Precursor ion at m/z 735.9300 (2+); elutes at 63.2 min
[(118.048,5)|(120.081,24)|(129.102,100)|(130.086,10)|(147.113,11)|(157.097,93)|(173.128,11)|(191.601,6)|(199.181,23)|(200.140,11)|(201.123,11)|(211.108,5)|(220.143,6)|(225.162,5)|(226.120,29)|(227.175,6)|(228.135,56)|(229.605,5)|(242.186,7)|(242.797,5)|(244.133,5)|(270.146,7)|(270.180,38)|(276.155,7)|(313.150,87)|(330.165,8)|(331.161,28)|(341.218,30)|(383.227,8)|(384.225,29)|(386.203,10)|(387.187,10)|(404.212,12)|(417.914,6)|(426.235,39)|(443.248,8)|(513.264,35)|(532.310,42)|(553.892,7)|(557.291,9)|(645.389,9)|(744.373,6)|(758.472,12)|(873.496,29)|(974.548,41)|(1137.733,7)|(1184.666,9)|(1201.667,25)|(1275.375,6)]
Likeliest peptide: (+43.01)-LINLTDILKQEK, probability 99%
Modified residues: carbamylation on the N-terminus | Elemental formula: C65H115N17O21 | Backbone bonds with an ion: 11 of 11 | Source protein: Phosphatidylinositol 4,5-bisphosphate 3-kinase catalytic subunit alpha isoform (PIK3CA, P42336) | Residues: 712-723 | Taxon: Homo sapiens | Precursor neutral mass: 1469.845 Da | Order taken from the database: none
Identified fragments:
mz,ion
129.102,a1
157.097,b1
228.135,int IN
532.310,y4
974.548,y8
270.180,b2
341.218,int INL
873.496,y7
384.225,b3
1201.667,y10
199.181,int IL-CO
758.472,y6
404.212,y3
147.113,y1
200.140,int IN-CO
387.187,y3-NH3
386.203,y3-H2O
130.086,y1-NH3
645.389,y5
1184.666,y10-NH3
330.165,int LTD
443.248,int LTDI
276.155,y2
242.186,a2
227.175,int IL

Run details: Taxonomy: Homo sapiens. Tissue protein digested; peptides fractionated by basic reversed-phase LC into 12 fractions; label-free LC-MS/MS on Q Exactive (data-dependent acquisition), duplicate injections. The sample: material: lung tissue; clinical group: lung squamous cell carcinoma tumor; method: label-free LC-MS/MS, Q Exactive, basic reversed-phase fractionation; fraction: bRPLC fraction 04. The peptides come from proteins digested with trypsin. MS2 fragmentation method: HCD.